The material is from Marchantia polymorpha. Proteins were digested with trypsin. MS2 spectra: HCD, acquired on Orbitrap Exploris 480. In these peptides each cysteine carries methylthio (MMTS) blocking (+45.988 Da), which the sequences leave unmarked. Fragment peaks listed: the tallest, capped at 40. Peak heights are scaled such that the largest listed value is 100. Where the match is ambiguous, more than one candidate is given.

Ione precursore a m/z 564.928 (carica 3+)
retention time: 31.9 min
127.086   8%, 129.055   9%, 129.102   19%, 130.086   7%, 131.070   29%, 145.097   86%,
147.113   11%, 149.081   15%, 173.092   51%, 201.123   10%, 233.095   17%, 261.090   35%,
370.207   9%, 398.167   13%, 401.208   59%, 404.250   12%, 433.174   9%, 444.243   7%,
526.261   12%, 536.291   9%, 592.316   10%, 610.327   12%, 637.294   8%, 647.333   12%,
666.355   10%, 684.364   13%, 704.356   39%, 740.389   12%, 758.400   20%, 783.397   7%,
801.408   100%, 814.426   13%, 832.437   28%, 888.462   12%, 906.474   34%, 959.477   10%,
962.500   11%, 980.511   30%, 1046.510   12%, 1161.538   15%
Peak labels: 129.10 [y1-H2O], 130.09 [y1-NH3], 145.10 [a2], 147.11 [y1], 173.09 [b2], 233.10 [internal ME-CO], 261.09 [internal ME], 398.17 [internal PGGAD], 401.21 [y8++], 404.25 [y3], 433.17 [b4], 526.26 [internal PGGADK], 647.33 [y6], 704.36 [y7], 783.40 [y8-H2O], 801.41 [y8], 959.48 [y10], 1046.51 [y11], 1161.54 [y12]
Proposed peptide: TAMEVDSGTPGGADKEK
P(correct): 99%
Alternatives: -
PTMs: none
Chemical formula: C68H113N19O29S
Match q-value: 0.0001
Taxon: Marchantia polymorpha
Neutral mass: 1691.762 Da